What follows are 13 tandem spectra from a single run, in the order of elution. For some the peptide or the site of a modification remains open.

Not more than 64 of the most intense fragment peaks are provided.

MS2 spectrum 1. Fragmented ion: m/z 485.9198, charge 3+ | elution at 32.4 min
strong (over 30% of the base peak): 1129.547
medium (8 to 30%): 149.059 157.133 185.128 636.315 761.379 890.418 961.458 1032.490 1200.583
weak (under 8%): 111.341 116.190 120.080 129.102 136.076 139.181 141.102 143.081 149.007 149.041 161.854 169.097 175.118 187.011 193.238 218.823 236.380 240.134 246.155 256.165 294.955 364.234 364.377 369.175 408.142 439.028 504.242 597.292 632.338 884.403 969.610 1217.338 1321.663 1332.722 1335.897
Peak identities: 175.118: y1 +R; 246.155: y2 +A; 504.242: y4 +EE; 632.338: y5 +K; 761.379: y6 +E; 890.418: y7 +E; 961.458: y8 +A; 1032.490: y9 +A; 1129.547: y10 +P; 1200.583: y11 +A; 636.315: y12^2+ +A; 185.128: b2 +AL; 256.165: b3 +A; 597.292: b12-17^2+; 157.133: a2; 141.102: internal AP-28; 143.081: internal AA; 169.097: internal AP; 240.134: internal AAP; 369.175: internal PAAE
Best match: ALAAPAAEEKEEAR
Assignment confidence: high
Runners-up: nothing close
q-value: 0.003 | Organism: Homo sapiens

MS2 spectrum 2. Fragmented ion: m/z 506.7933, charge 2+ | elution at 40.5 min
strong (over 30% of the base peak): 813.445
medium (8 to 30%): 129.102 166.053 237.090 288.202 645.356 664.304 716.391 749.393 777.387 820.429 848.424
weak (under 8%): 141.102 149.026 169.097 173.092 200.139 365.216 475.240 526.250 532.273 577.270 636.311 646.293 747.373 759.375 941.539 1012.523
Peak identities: 288.202: y2 +LR; 532.273: y4 +ED; 645.356: y5 +L; 716.391: y6 +A; 813.445: y7 +P; 941.539: y8 +K; 200.139: b2 +AK; 141.102: internal PA-28; 169.097: internal PA; 526.250: internal PALED
Best match: AKPALEDLR
Assignment confidence: high
Runners-up: nothing close
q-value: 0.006 | Organism: Homo sapiens

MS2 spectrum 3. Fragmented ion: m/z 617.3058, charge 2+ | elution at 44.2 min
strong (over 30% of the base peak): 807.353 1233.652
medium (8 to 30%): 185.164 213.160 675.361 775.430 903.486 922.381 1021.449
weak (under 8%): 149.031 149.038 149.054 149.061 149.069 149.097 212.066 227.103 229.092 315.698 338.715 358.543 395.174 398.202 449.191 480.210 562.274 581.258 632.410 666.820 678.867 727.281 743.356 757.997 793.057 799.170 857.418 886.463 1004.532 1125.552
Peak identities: 480.210: y4; 581.258: y5 +T; 807.353: y7 +PE; 922.381: y8 +D; 1021.449: y9 +V; 213.160: b2 +VI; 743.356: y7-64; 395.174: y7-18^2+; 185.164: a2; 227.103: internal PE
Best match: VIVDPETGKEM(+15.99)
Assignment confidence: high
Runners-up: nothing close
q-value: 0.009 | Organism: Homo sapiens

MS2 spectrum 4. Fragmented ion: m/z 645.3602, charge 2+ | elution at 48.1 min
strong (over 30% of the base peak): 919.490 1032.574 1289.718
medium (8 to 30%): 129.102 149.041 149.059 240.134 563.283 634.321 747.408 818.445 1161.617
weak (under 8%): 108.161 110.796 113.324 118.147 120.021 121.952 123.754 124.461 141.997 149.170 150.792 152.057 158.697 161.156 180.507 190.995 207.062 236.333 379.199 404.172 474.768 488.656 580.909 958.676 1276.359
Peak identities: 379.199: y3 +TMK; 563.283: y5 +PS; 634.321: y6 +A; 747.408: y7 +L; 818.445: y8 +A; 919.490: y9 +T; 1032.574: y10 +I; 1161.617: y11 +E; 129.102: y1-18; 240.134: b2-18; 1289.718: parent
Best match: KEITALAPSTMK
Assignment confidence: high
Runners-up: nothing close
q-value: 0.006

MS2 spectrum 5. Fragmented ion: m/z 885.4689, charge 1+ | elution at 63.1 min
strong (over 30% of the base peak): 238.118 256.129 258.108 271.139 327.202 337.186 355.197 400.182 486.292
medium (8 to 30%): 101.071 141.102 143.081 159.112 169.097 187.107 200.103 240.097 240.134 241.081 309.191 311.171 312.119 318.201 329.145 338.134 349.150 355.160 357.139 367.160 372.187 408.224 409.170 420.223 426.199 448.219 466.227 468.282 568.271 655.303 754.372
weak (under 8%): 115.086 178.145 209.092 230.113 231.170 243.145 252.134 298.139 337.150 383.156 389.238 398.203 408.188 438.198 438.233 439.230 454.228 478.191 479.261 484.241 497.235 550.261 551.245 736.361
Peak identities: 231.170: y2 +VL; 318.201: y3 +S; 389.238: y4 +A; 486.292: y5 +P; 143.081: b2 +AA; 271.139: b3 +Q; 400.182: b4 +E; 497.235: b5 +P; 568.271: b6 +A; 655.303: b7 +S; 754.372: b8 +V; 468.282: y5-18; 383.156: b4-17; 550.261: b6-18; 551.245: b6-17; 736.361: b8-18; 115.086: a2; 243.145: a3; 372.187: a4; 238.118: internal PAS-18; 256.129: internal PAS; 298.139: internal EPA; 329.145: internal AQE; 337.150: internal QEP-18; 355.160: internal QEP; 355.197: internal PASV; 426.199: internal AQEP; 101.071: immonium Q
Best match: AAQEPASVL
Assignment confidence: high
Runners-up: nothing close
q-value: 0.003 | Organism: Homo sapiens

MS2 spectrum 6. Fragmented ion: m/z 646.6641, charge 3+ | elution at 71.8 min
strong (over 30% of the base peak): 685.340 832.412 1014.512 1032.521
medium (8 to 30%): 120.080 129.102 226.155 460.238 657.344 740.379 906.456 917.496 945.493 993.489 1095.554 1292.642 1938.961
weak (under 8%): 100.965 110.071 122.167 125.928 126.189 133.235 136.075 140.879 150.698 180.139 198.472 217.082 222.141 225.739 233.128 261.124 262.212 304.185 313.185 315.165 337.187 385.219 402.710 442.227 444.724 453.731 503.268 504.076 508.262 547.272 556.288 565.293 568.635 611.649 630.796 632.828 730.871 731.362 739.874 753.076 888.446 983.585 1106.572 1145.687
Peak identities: 460.238: y4; 547.272: y5 +S; 906.456: y8 +PYV; 453.731: y8^2+; 993.489: y9 +S; 1106.572: y10 +L; 385.219: b3 +RVE; 685.340: b5 +YH; 832.412: b6 +F; 945.493: b7 +L; 1032.521: b8 +S; 565.293: b9^2+ +P; 1292.642: b10 +Y; 739.874: b12^2+ +VS; 217.082: y2-18; 442.227: y4-18; 888.446: y8-18; 444.724: y8-18^2+; 120.080: b2-17^2+; 1014.512: b8-18; 556.288: b9-18^2+; 730.871: b12-18^2+; 731.362: b12-17^2+; 657.344: a5; 917.496: a7; 226.155: internal PK; 233.128: internal PY-28; 261.124: internal PY; 313.185: internal SPK; 110.071: immonium H; 136.075: immonium Y
Best match: RVEYHFLSPYVSPKES
Assignment confidence: high
Runners-up: nothing close
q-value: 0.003 | Organism: Homo sapiens

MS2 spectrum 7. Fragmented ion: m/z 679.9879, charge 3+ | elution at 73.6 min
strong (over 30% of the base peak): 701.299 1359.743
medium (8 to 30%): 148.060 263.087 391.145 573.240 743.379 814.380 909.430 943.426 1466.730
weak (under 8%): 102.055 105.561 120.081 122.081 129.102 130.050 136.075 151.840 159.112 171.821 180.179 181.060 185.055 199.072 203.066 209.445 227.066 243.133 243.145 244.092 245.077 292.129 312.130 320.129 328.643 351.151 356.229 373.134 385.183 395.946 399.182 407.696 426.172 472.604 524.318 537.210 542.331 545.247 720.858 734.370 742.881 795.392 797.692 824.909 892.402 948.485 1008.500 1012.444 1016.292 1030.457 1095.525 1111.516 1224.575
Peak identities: 148.060: y1 +E; 263.087: y2 +D; 391.145: y3 +Q; 795.392: y6 +KLY; 909.430: y7 +N; 1008.500: y8 +V; 1095.525: y9 +S; 1224.575: y10 +E; 312.130: b3 +SSH; 426.172: b4 +N; 573.240: b5 +F; 701.299: b6 +Q; 351.151: b6^2+; 814.380: b7 +L; 407.696: b7^2+; 943.426: b8 +E; 1030.457: b9 +S; 742.881: b13^2+; 130.050: y1-18; 245.077: y2-18; 373.134: y3-18; 892.402: y7-17; 399.182: b7-17^2+; 1012.444: b9-18; 1111.516: b10-18; 1466.730: b13-18; 734.370: b13-17^2+; 545.247: a5; 243.133: internal LE; 243.145: internal NK; 244.092: internal QD; 292.129: internal YQ; 356.229: internal NKL; 102.055: immonium E; 120.081: immonium F; 136.075: immonium Y
Best match: SSHNFQLESVNKLYQDE
Assignment confidence: high
Runners-up: nothing close
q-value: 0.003 | Organism: Homo sapiens

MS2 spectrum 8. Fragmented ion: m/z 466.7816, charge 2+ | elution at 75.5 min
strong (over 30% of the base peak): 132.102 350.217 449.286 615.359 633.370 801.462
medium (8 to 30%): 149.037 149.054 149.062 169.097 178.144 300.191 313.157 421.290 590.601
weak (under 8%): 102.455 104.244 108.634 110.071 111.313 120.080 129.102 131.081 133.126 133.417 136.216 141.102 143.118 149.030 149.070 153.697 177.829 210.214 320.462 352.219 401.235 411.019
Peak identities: 132.102: y1 +L; 300.191: y3 +PA; 350.217: b3 +VIH; 449.286: b4 +V; 633.370: b6 +PS; 801.462: b8 +PA; 401.235: b8^2+; 615.359: b6-18; 421.290: a4; 141.102: internal PA-28; 169.097: internal PA; 110.071: immonium H
Best match: VIHVPSPAL
Assignment confidence: medium
Runners-up: nothing close

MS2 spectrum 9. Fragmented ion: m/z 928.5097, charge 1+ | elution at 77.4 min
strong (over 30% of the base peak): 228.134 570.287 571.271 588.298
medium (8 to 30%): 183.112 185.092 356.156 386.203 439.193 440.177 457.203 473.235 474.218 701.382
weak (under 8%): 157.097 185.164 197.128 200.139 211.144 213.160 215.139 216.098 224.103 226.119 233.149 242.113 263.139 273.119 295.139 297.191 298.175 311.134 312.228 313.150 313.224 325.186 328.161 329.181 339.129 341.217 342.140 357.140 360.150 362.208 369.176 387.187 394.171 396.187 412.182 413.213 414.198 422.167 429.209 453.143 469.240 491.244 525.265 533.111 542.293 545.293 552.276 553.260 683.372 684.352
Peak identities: 233.149: y2 +TL; 491.244: y5 +SGN; 588.298: y6 +P; 701.382: y7 +L; 228.134: b3 +GAV; 341.217: b4 +L; 215.139: y2-18; 329.181: y3-18; 386.203: y4-18; 473.235: y5-18; 474.218: y5-17; 570.287: y6-18; 571.271: y6-17; 683.372: y7-18; 684.352: y7-17; 200.139: a3; 313.224: a4; 157.097: internal PS-28; 185.092: internal PS; 185.164: internal VL-28; 211.144: internal LP; 213.160: internal VL; 216.098: internal NT; 224.103: internal PSG-18; 242.113: internal PSG; 273.119: internal GNT; 298.175: internal LPS; 356.156: internal PSGN; 360.150: internal SGNT; 457.203: internal PSGNT
Best match: GAVLPSGNTL
Assignment confidence: fairly high
Runners-up: nothing close
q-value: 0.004 | Organism: Homo sapiens

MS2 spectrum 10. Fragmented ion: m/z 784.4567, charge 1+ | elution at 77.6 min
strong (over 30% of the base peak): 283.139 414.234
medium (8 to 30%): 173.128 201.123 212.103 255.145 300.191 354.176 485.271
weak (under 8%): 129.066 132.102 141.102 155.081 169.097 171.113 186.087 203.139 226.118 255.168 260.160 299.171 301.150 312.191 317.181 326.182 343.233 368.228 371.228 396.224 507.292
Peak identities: 132.102: y1 +L; 203.139: y2 +A; 260.160: y3 +G; 317.181: y4 +G; 414.234: y5 +P; 485.271: y6 +A; 201.123: b2 +SI; 300.191: b3 +V; 371.228: b4 +A; 299.171: y4-18; 507.292: b6-18; 173.128: a2; 343.233: a4; 129.066: internal GA; 141.102: internal AP-28; 155.081: internal PG; 169.097: internal AP; 171.113: internal VA; 186.087: internal GGA; 212.103: internal PGG; 226.118: internal APG; 283.139: internal APGG
Best match: SIVAPGGAL
Assignment confidence: high
Runners-up: nothing close
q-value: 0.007 | Organism: Homo sapiens

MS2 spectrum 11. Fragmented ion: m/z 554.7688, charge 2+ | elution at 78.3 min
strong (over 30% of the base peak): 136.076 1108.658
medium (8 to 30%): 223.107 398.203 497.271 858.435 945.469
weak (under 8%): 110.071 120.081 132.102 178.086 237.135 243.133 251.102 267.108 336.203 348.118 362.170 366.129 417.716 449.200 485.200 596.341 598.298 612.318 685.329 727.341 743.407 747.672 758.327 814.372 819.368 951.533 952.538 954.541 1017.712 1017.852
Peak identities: 132.102: y1 +I; 398.203: y3 +HE; 497.271: y4 +V; 596.341: y5 +V; 743.407: y6 +F; 858.435: y7 +D; 945.469: y8 +S; 251.102: b2 +YS; 366.129: b3 +D; 243.133: y2-18; 348.118: b3-18; 223.107: a2; 237.135: internal VH; 267.108: internal HE; 336.203: internal VVH; 362.170: internal DFV; 449.200: internal SDFV; 110.071: immonium H; 120.081: immonium F; 136.076: immonium Y
Best match: YSDFVVHEI
Assignment confidence: high
Runners-up: nothing close
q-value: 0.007 | Organism: Homo sapiens

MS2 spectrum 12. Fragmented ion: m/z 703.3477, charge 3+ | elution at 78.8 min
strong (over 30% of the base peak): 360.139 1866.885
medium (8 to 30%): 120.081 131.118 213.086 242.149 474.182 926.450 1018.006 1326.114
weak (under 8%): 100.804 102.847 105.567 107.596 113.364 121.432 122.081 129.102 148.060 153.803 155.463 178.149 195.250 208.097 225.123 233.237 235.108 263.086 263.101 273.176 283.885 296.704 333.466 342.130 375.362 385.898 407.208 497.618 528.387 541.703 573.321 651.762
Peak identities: 148.060: y1 +E; 263.086: y2 +D; 360.139: y3 +P; 474.182: y4 +N; 1866.885: y16; 242.149: b2 +LQ; 342.130: y3-18; 225.123: b2-17; 213.086: internal PD; 235.108: internal DF-28; 263.101: internal DF; 120.081: immonium F
Best match: LQDFFNGKELNKSINPDE
Assignment confidence: fairly high
Runners-up: nothing close
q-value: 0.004

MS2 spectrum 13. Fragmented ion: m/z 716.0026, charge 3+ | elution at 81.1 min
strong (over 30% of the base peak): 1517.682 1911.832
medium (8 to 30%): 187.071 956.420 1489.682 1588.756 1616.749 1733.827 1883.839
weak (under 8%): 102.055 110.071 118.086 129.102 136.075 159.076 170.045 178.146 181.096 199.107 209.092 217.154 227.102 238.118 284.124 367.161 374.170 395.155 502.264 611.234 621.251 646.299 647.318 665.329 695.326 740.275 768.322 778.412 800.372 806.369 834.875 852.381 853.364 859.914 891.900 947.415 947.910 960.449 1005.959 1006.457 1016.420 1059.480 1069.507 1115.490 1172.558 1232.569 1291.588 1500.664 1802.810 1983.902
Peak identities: 118.086: y1 +V; 217.154: y2 +V; 956.420: y9; 1069.507: y10 +I; 1232.569: y11 +Y; 1733.827: y15; 960.449: y17^2+ +GE; 227.102: b2 +EP; 284.124: b3 +G; 209.092: b2-18; 395.155: b4-18; 621.251: b6-18; 768.322: b7-18; 1059.480: b9-18; 1172.558: b10-18; 806.369: b14-18^2+; 834.875: b15-18^2+; 891.900: b16-18^2+; 1911.832: b17-18; 1005.959: b18-18^2+; 102.055: a1; 199.107: a2; 159.076: internal GE-28; 187.071: internal GE; 374.170: internal PEF; 502.264: internal PEFK; 665.329: internal PEFKY; 778.412: internal PEFKYI; 110.071: immonium H; 136.075: immonium Y
Best match: EPGEPEFKYIGNMHGNEVV
Assignment confidence: fairly high
Runners-up: nothing close
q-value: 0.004 | Organism: Homo sapiens

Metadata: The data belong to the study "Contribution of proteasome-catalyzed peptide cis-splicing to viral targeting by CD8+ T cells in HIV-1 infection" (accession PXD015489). Sampled organism(s): Homo sapiens. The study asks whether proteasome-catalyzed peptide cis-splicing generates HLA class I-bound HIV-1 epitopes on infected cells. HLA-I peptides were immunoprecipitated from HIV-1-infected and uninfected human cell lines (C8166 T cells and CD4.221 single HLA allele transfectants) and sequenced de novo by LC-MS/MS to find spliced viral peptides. The sample: strain: CD4.221 HLA-C*03:03 transfectant; material: B cell line cells; treatment: HIV-1 NL4-3 infection; extract: HLA class I-bound peptides (W6/32 immunoprecipitation). There was no protease digestion in this experiment. Data acquired on Orbitrap Fusion Lumos.